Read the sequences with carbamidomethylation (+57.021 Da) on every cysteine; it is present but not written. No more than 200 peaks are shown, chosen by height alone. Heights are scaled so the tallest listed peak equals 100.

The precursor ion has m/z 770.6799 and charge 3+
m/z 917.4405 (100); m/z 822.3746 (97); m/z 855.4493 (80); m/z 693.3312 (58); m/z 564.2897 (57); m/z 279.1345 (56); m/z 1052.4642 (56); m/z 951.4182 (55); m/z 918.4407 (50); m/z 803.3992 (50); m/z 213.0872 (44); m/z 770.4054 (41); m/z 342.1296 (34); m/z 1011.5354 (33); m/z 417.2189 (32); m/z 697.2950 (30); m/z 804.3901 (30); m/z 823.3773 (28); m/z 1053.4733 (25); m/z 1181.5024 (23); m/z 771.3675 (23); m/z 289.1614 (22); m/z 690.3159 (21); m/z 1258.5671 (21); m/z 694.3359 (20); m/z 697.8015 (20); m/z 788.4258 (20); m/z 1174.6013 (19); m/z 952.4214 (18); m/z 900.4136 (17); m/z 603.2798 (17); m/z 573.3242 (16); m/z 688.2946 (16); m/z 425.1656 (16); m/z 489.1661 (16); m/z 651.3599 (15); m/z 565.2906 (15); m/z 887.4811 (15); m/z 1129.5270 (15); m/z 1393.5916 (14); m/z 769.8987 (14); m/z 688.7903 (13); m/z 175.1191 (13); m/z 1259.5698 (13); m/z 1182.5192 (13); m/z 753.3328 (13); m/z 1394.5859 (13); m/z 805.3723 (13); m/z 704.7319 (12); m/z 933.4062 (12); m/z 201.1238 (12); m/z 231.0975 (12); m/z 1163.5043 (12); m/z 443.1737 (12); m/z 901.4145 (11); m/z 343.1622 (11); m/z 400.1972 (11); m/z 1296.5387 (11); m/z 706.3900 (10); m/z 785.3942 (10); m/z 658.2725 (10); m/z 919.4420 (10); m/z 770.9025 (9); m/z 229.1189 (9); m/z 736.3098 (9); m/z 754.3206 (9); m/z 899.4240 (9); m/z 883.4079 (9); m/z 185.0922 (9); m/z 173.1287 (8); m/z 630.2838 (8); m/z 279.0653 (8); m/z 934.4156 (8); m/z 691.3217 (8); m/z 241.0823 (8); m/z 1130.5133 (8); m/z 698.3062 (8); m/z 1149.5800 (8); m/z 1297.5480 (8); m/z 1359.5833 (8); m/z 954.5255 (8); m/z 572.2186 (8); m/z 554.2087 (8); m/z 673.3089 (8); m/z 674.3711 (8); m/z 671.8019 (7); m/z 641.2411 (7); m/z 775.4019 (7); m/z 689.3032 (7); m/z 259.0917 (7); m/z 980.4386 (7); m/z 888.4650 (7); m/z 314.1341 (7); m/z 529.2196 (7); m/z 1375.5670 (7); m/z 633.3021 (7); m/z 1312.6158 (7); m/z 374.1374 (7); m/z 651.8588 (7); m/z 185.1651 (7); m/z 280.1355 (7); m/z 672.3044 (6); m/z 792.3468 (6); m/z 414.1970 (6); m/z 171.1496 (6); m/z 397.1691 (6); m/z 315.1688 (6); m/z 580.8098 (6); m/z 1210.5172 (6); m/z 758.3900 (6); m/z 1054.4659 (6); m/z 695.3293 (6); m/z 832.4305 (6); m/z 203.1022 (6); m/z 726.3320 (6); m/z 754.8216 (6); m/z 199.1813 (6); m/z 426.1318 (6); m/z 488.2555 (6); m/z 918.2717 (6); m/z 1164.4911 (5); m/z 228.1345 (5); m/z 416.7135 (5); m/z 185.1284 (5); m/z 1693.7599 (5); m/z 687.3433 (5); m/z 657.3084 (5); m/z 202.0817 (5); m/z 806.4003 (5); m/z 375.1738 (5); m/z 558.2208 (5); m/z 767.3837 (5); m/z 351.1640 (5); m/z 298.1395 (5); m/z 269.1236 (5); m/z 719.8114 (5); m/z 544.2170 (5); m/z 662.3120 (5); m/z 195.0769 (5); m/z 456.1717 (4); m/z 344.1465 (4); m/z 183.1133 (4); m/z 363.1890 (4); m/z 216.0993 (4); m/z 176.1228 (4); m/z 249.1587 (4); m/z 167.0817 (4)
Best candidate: KMDLDSINPDETEEEFQNR
Conf.: 99%
Elemental formula: C95H148N26O39S
Precursor mass error: +2.6 ppm
Matched intensity: 61%
Cleavages seen: 16 of 18
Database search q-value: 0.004
Protein: 5'-3' exoribonuclease 1 (XRN1, P22147)
Residues: 456-474
Protein's organism: Saccharomyces cerevisiae
Precursor neutral mass: 2309.018 Da
Specificity: one end was not made by the enzyme
Order taken from the database: K1-D3
Peak labels:
mz,ion
917.4405,b8
822.3746,y6
693.3312,y5
564.2897,y4
1052.4642,y8
951.4182,y7
918.4407,b8 13C
803.3992,b7
213.0872,internal PD
342.1296,internal PDE
417.2189,y3
697.2950,y11^2+
823.3773,y6 13C
1053.4733,y8 13C
1181.5024,y9
289.1614,y2
690.3159,b6
1258.5671,b11
694.3359,y5 13C
697.8015,y11^2+ 13C
952.4214,y7 13C
900.4136,b8-NH3
603.2798,b5
688.2946,y11-H2O^2+
565.2906,y4 13C
1129.5270,b10
1393.5916,y11
688.7903,y11-H2O^2+ 13C
175.1191,y1
1259.5698,b11 13C
1394.5859,y11 13C
933.4062,y7-H2O
201.1238,internal SI
231.0975,internal ET
1163.5043,y9-H2O
901.4145,b8-NH3 13C
400.1972,y3-NH3
1296.5387,y10
785.3942,b7-H2O
919.4420,b8 13C2
229.1189,internal DL
736.3098,b13-NH3^2+
754.3206,y12^2+
899.4240,b8-H2O
185.0922,internal PD-CO
173.1287,internal SI-CO
934.4156,y7-H2O 13C
691.3217,b6 13C
241.0823,internal EE-H2O
698.3062,y11^2+ 13C2
1297.5480,y10 13C
572.2186,internal PDETE
671.8019,b12-NH3^2+
775.4019,a7
259.0917,internal EE
1375.5670,y11-H2O
672.3044,b12-NH3^2+ 13C
315.1688,internal SIN
203.1022,internal ET-CO
754.8216,y12^2+ 13C
488.2555,b4
1164.4911,y9-NH3
228.1345,internal IN
375.1738,b3
456.1717,internal NPDE
344.1465,internal DLD
183.1133,internal SI-H2O
176.1228,y1 13C

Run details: Sample: Saccharomyces cerevisiae. The sample: treatment: anti-FLAG pull-down (bait Xrn1-FLAG); extract: SDS-PAGE in-gel tryptic digest. Protease: trypsin. The instrument was Q Exactive, and the fragmentation method was HCD.